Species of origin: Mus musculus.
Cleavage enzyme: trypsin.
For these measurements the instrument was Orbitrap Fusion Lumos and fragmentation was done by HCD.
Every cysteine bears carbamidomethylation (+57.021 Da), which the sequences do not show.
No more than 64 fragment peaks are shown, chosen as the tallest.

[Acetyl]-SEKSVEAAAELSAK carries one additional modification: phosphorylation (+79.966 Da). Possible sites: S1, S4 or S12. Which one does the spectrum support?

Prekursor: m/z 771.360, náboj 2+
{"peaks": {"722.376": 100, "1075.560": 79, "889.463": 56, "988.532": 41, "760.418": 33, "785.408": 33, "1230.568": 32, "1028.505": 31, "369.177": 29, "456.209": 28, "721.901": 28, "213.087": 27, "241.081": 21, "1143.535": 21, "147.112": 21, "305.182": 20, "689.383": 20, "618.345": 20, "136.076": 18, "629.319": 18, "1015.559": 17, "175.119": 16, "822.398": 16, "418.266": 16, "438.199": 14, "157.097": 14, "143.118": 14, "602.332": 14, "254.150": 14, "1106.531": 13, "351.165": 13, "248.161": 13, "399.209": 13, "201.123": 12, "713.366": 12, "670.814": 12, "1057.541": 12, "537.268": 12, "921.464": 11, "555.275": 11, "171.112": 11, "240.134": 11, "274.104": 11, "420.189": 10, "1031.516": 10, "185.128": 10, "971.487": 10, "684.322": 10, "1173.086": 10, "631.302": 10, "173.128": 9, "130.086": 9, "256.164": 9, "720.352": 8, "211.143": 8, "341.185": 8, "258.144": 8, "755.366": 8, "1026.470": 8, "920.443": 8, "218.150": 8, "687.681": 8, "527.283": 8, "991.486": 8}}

Localization to S1 is in line with y12++ at 602.332 and y11 at 1075.560; localization to S4 is not. Checked against y9 at 889.463, y10 at 988.532 and y11 at 1075.560: S1 fits, no fit for S12. Result: site S1, [Acetyl]-S[Phospho]EKSVEAAAELSAK.

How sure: 0.99
Annotation: {"y1": 147.11, "y2": 218.15, "y3": 305.18, "y4": 418.27, "y6": 618.35, "y7": 689.38, "y8": 760.42, "y9": 889.46, "y10": 988.53, "y11": 1075.56, "y12++": 602.33, "y1-NH3": 130.09, "y2-NH3": 201.12, "b2-H3PO4": 241.08, "b3-H3PO4": 369.18, "b4-H3PO4": 456.21, "b5-H3PO4": 555.28, "b6-H3PO4": 684.32, "b10-H3PO4": 1026.47, "precursor-H3PO4++": 722.38, "int. EK-H2O": 240.13, "int. EK": 258.14}